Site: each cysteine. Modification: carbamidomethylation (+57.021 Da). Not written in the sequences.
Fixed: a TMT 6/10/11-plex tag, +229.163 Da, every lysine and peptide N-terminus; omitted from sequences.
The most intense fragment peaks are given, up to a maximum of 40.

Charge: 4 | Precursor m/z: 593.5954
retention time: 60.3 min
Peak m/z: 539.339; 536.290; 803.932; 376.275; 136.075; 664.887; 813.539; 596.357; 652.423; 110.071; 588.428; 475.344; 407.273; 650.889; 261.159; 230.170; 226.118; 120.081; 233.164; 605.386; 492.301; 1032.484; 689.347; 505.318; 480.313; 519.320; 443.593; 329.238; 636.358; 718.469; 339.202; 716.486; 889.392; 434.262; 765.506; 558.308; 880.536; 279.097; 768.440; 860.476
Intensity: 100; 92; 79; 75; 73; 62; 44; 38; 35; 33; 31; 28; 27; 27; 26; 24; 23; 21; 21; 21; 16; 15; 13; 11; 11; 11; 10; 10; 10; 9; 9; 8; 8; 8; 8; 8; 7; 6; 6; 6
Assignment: VYLLYRPGHYDILYK
Assignment confidence: very high, 99%
Calculated mass: 2370.3506 Da | Explained intensity: 67% | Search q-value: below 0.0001 | Protein: Ubiquitin thioesterase OTUB1 (Otub1, Q7TQI3) | Residues: 257-271 | Taxon: Mus musculus | Neutral mass: 2370.352 Da | Order not fixed by the main ion series: Y5-R6, P7-G8
Peaks accounted for:
m/z 110.071: immonium H
m/z 136.075: immonium Y
m/z 230.170: tag ion
m/z 279.097: internal YD
m/z 329.238: b1
m/z 376.275: y1
m/z 443.593: b9³⁺
m/z 492.301: b2
m/z 519.320: b6²⁺
m/z 536.290: b11³⁺
m/z 539.339: y2
m/z 596.357: b8²⁺
m/z 605.386: b3
m/z 652.423: y3
m/z 664.887: b9²⁺
m/z 718.469: b4
m/z 765.506: y4
m/z 803.932: b11²⁺
m/z 860.476: b12²⁺
m/z 880.536: y5
Probably mixed in: QAEMLDDLMEK (3+, m/z 594.31): y2 505.318, b3 558.308, y3 636.358, b4 689.347, b7 1032.484

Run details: Species of origin: Mus musculus. Recorded for this sample: strain: C57BL/6N; sex: male and female mixed in TMT set. Cleavage enzyme: trypsin. Acquired on Orbitrap Exploris 240 with HCD.